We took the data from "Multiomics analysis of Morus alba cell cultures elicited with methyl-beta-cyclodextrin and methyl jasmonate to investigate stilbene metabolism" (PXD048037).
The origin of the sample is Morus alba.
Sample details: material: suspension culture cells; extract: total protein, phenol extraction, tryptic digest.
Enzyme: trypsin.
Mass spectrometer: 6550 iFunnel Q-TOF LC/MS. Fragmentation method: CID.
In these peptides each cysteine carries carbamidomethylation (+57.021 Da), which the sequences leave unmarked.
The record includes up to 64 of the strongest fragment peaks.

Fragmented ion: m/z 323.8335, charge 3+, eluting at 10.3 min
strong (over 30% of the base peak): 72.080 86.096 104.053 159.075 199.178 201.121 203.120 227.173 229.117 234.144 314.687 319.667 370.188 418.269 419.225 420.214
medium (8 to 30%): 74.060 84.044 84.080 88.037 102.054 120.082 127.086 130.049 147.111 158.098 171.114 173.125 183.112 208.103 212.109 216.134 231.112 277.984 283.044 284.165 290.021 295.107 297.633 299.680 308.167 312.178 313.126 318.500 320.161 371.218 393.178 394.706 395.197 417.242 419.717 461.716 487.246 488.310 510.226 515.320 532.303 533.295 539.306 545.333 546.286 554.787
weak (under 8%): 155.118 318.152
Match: MVTPGAEHK
Assignment confidence: fair, 80%
Measured neutral mass: 968.479 Da
Ion assignments: 72.080: imm. V | 74.060: y1++ | 84.044: imm. E-H2O | 84.080: imm. K-NH3 | 102.054: imm. E | 104.053: imm. M | 147.111: y1 | 203.120: a2 | 231.112: b2 | 284.165: y2 | 318.152: precursor-NH3+++ | 319.667: y6++ | 370.188: y7++ | 395.197: y3-H2O | 419.717: y8++